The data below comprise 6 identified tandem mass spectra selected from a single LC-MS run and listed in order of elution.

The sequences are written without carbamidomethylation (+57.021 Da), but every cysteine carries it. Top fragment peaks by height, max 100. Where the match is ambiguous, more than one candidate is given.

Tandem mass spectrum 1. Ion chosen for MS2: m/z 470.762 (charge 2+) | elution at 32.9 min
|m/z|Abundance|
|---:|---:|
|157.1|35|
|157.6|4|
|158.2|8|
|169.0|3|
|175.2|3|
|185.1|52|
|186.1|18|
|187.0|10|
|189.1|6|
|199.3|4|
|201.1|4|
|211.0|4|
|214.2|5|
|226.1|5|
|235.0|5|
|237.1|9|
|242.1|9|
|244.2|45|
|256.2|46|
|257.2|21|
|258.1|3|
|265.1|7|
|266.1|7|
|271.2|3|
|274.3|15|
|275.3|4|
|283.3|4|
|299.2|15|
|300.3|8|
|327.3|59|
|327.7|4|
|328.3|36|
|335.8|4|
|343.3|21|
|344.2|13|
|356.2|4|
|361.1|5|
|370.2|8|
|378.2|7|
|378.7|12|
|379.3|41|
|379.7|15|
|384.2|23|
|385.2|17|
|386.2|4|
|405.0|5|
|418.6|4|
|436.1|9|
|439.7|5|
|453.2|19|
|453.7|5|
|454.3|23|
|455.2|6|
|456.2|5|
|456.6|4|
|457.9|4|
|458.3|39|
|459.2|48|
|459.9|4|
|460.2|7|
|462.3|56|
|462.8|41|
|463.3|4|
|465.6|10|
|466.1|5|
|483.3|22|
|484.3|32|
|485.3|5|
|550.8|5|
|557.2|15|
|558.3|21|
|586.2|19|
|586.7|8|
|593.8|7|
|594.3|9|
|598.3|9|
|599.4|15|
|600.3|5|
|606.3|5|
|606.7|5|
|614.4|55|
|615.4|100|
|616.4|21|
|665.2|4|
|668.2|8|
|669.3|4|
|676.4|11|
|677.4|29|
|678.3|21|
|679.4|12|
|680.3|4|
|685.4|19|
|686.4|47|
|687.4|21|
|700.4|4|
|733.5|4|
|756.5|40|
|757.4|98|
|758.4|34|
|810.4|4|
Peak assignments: 175.2 is y1 +R; 343.3 is y3 +PA; 458.3 is y4 +D; 557.2 is y5 +V; 614.4 is y6 +G; 685.4 is y7 +A; 756.5 is y8 +A; 378.7 is y8^2; 185.1 is b2 +AI; 256.2 is b3 +A; 327.3 is b4 +A; 384.2 is b5 +G; 483.3 is b6 +V; 598.3 is b7 +D; 677.4 is b8-18; 157.1 is a2; 299.2 is a4
Proposed sequence: AIAAGVDPAR (very high, 99%)
Bond coverage: 7 of 9; Protein match: Diaminopimelate decarboxylase (AB1Y20_009082, A0AB34K3T7)

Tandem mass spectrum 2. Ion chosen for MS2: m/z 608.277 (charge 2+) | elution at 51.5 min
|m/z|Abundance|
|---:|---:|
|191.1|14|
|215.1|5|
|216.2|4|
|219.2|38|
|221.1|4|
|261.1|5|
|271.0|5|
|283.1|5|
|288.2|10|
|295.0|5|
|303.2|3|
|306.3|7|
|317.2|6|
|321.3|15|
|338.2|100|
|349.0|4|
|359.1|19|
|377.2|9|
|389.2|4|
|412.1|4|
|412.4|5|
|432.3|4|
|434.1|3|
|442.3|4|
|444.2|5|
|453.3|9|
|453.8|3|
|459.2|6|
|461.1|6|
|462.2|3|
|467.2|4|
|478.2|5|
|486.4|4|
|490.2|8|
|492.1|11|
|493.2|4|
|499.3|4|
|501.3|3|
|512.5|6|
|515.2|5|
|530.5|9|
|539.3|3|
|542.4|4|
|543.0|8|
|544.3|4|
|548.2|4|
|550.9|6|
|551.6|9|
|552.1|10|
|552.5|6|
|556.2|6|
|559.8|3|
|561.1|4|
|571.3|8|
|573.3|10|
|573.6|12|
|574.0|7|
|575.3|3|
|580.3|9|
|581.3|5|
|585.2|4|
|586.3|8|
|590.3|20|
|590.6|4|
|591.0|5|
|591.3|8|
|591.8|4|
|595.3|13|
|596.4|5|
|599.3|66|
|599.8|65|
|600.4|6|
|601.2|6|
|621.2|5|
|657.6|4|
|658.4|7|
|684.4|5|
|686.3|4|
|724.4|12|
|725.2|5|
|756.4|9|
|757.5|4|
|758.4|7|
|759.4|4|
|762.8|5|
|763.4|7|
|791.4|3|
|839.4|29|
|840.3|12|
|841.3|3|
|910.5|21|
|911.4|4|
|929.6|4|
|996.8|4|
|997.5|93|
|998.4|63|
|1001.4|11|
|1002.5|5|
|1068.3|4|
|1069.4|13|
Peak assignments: 317.2 is y3 +AVK; 432.3 is y4 +D; 595.3 is y5 +Y; 724.4 is y6 +E; 839.4 is y7 +D; 910.5 is y8 +A; 997.5 is y9 +S; 219.2 is b2 +FA; 306.3 is b3 +S; 377.2 is b4 +A; 492.1 is b5 +D; 621.2 is b6 +E; 1069.4 is b10; 490.2 is y9-18^2; 288.2 is b3-18; 359.1 is b4-18; 191.1 is a2; 756.4 is a7; 599.3 is prec-18^2; 493.2 is b5+i; 596.4 is y5+i; 725.2 is y6+i; 840.3 is y7+i; 911.4 is y8+i; 998.4 is y9+i
Proposed sequence: FASADEYDAVK (very high, 99%)
Bond coverage: 8 of 10; Protein match: aspartate carbamoyltransferase (AB1Y20_010463, A0AB34ISB7)

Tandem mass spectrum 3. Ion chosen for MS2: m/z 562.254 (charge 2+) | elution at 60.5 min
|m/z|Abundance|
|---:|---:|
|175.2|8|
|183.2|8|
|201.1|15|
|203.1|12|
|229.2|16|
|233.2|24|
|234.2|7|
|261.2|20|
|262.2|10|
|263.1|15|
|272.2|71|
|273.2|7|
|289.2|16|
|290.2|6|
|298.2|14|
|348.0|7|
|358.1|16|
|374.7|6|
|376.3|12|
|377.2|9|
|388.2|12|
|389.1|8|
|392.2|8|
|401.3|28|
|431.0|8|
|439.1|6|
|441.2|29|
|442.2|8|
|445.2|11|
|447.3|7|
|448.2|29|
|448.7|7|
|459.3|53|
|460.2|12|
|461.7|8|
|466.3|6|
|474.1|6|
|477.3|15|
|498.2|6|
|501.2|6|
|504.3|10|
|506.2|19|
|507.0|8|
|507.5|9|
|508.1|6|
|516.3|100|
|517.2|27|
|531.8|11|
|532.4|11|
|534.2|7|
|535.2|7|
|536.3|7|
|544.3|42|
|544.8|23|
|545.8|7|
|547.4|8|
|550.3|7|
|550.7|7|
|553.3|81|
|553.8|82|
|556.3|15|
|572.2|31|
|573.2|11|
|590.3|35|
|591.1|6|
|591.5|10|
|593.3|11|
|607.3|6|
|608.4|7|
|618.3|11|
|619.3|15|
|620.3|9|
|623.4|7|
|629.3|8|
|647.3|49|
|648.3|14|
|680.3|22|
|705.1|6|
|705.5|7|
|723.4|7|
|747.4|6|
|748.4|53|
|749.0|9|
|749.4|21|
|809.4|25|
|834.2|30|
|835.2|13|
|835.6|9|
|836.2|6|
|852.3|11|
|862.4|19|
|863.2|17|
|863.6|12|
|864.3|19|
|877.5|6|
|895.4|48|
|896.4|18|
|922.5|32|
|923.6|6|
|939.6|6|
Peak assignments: 175.2 is y1 +R; 272.2 is y2 +P; 401.3 is y3 +E; 516.3 is y4 +D; 647.3 is y5 +M; 748.4 is y6 +T; 374.7 is y6^2; 895.4 is y7 +F; 448.2 is y7^2; 229.2 is b2 +EV; 376.3 is b3 +F; 477.3 is b4 +T; 608.4 is b5 +M; 723.4 is b6 +D; 498.2 is y4-18; 629.3 is y5-18; 358.1 is b3-18; 459.3 is b4-18; 590.3 is b5-18; 201.1 is a2; 553.3 is prec-18^2; 460.2 is b4-18+i; 517.2 is y4+i; 591.1 is b5-18+i; 648.3 is y5+i; 896.4 is y7+i
Proposed sequence: EVFTMDEPR (very high, 99%)
Bond coverage: 7 of 8; Protein match: Valine--tRNA ligase, mitochondrial (AB1Y20_001147, A0AB34KA75)

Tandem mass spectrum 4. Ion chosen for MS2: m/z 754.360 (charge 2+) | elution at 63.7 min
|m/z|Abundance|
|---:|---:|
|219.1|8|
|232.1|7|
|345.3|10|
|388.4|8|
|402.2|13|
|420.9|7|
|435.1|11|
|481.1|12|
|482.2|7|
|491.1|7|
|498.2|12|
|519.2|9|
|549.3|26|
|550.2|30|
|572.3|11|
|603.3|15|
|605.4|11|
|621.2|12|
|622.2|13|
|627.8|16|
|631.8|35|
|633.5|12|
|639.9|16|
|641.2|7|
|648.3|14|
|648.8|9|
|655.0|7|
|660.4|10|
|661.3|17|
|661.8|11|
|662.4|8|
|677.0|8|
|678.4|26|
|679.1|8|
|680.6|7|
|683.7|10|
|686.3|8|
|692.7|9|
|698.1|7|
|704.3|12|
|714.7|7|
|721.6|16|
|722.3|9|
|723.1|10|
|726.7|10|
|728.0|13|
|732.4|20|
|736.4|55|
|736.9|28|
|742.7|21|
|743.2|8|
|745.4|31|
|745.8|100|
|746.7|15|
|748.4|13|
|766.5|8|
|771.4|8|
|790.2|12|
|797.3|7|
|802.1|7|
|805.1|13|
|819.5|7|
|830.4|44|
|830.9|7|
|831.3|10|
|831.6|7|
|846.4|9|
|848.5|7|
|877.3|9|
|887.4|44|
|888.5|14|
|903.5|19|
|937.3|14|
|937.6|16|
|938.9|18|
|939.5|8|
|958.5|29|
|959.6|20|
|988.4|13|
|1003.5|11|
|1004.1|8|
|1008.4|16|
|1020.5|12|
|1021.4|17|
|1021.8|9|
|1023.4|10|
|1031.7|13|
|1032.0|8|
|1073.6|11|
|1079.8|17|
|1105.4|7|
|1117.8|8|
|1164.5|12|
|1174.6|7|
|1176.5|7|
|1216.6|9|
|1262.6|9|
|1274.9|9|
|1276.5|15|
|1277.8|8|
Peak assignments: 232.1 is y2 +GR; 345.3 is y3 +I; 402.2 is y4 +G; 549.3 is y5 +M(ox); 662.4 is y6 +L; 830.4 is y8 +PA; 887.4 is y9 +G; 958.5 is y10 +A; 1073.6 is y11 +D; 1174.6 is y12 +T; 435.1 is b4; 550.2 is b5 +D; 621.2 is b6 +A; 678.4 is b7 +G; 846.4 is b9 +PA; 603.3 is b6-18; 745.8 is prec-18^2; 888.5 is y9+i; 959.6 is y10+i
Proposed sequence: SVM(ox)TDAGPALM(ox)GIGR (very high, 99%)
Bond coverage: 10 of 14; Protein match: Plastid division protein FtsZ (AB1Y20_001386, A0AB34KD90)

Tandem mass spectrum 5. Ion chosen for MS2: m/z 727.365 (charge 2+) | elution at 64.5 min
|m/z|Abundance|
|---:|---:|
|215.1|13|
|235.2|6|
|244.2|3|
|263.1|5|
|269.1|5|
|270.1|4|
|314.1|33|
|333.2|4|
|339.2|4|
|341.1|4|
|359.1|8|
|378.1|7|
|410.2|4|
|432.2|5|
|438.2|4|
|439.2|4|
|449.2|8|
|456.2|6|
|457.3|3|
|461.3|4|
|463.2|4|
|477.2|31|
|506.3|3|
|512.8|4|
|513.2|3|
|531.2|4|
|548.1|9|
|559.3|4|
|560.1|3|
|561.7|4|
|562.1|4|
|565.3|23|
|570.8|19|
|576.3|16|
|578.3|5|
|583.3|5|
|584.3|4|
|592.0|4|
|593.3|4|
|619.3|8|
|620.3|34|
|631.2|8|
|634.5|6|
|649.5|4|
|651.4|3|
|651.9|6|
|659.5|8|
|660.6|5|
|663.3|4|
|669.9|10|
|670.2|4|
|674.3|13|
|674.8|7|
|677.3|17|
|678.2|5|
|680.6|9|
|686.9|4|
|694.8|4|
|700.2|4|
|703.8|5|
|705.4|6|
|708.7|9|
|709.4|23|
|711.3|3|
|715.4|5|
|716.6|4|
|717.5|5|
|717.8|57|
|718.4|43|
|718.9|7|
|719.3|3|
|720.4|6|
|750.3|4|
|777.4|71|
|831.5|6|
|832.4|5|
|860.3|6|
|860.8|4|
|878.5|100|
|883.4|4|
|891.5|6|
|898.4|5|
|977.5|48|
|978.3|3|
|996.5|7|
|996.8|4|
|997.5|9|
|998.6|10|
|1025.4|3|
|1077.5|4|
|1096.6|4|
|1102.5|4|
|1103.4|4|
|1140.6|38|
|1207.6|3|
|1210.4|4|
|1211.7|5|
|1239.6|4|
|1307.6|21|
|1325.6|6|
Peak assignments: 565.3 is y4; 777.4 is y6 +PD; 878.5 is y7 +T; 977.5 is y8 +V; 1140.6 is y9 +Y; 570.8 is y9^2; 1239.6 is y10 +V; 620.3 is y10^2; 669.9 is y11^2 +V; 215.1 is b2 +DV; 314.1 is b3 +V; 477.2 is b4 +Y; 576.3 is b5 +V; 677.3 is b6 +T; 1307.6 is b11; 244.2 is y2-18; 663.3 is y5-17; 449.2 is a4; 718.4 is prec-18^2; 678.2 is b6+i
Proposed sequence: DVVYVTPDRFDK (very high, 99%)
Bond coverage: 8 of 11; Protein match: Pyruvate phosphate dikinase AMP/ATP-binding domain-containing protein (AB1Y20_016563, A0AB34IA73)

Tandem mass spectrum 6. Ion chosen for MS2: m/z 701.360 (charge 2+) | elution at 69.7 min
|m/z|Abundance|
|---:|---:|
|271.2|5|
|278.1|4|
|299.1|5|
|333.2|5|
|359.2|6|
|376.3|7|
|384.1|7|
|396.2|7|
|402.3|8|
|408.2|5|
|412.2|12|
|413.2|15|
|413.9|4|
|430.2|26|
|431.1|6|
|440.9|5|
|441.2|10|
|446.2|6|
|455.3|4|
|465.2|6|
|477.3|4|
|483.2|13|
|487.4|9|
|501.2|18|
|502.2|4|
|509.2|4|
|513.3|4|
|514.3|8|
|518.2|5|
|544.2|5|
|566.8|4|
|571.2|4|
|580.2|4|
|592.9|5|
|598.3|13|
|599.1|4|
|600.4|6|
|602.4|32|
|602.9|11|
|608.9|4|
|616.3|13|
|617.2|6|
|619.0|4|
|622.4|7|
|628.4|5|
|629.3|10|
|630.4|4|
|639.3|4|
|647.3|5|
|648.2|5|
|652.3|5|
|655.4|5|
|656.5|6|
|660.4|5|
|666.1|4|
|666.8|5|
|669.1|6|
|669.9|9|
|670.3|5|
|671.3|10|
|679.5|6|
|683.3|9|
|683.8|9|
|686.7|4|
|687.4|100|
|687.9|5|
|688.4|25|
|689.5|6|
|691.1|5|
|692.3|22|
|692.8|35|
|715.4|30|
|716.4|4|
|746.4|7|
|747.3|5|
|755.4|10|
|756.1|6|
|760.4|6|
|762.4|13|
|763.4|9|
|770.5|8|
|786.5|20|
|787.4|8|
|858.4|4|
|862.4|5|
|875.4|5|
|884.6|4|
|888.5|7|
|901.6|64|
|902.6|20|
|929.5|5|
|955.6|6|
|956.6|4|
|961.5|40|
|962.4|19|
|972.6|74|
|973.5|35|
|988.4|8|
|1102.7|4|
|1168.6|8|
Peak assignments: 376.3 is y4; 477.3 is y5 +T; 687.4 is y7 +PL; 786.5 is y8 +V; 901.6 is y9 +D; 972.6 is y10 +A; 430.2 is b5; 501.2 is b6 +A; 616.3 is b7 +D; 715.4 is b8 +V; 1168.6 is b13; 884.6 is y9-17; 299.1 is b4-18; 412.2 is b5-18; 413.2 is b5-17; 483.2 is b6-18; 598.3 is b7-18; 402.3 is a5; 692.8 is prec-18^2; 431.1 is b5+i; 502.2 is b6+i; 599.1 is b7-18+i; 617.2 is b7+i; 716.4 is b8+i; 787.4 is y8+i; 902.6 is y9+i; 973.5 is y10+i
Proposed sequence: SDGGLADVPLTAASK (very high, 99%)
Bond coverage: 7 of 14; Protein match: Uncharacterized protein (AB1Y20_022536, A0AB34JJ51)

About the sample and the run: Source species: Prymnesium parvum. Conditions of this sample: strain: 12B1; material: lyophilized cell pellet; extract: tryptic peptides (urea/SDS lysate). Protease: trypsin. The spectra come from Orbitrap Fusion, and fragmentation was by CID. MS2 resolution: low (0.5 m/z tolerance).